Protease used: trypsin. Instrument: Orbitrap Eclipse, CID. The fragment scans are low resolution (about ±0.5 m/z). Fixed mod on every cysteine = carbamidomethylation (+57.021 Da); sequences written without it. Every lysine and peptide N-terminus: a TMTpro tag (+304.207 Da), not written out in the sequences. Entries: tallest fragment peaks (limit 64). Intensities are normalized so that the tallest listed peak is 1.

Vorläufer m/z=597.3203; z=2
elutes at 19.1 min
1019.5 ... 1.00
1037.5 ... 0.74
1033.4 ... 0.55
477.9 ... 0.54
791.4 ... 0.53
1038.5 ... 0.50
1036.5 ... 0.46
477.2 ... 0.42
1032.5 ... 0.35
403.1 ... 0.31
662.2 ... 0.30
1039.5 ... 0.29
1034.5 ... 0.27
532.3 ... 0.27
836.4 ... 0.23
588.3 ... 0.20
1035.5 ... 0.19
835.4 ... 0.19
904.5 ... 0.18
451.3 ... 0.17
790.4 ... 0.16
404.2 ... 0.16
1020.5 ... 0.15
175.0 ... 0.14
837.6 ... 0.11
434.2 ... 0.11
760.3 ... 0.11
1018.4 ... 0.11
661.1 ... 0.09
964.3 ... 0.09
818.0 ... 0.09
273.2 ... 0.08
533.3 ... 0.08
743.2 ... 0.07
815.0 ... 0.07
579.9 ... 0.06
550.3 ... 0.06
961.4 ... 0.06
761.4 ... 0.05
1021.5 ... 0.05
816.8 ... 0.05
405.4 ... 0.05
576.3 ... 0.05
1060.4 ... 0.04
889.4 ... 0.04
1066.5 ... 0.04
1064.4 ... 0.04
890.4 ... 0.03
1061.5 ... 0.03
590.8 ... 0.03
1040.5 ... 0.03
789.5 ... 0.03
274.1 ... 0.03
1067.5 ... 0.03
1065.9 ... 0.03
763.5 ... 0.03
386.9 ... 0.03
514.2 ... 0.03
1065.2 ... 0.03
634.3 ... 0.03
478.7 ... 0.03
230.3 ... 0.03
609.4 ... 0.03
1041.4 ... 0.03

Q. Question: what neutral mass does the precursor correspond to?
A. Subtract 1.00728 from the m/z and multiply the result by 2: 1192.626 Da.

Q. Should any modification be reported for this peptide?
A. No reportable modification.

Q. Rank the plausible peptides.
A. EVEEIDR [confident]

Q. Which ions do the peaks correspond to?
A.
y1	175.0
y3	403.1
b1	434.2
y4-H2O	514.2
y4	532.3
b2	533.3
p-H2O 2+	588.3
a3	634.3
b3	662.2
y6-NH3	743.2
y6	760.3
y6 M+1	761.4
b4	791.4
b5	904.5
b6	1019.5
b6 M+1	1020.5

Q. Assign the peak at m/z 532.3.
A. That's y4 at m/z 532.3, in other words the last 4 residues (EIDR), charge 1+.

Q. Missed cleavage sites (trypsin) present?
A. It has none.

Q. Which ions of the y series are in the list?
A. y1, y3, y4 and y6.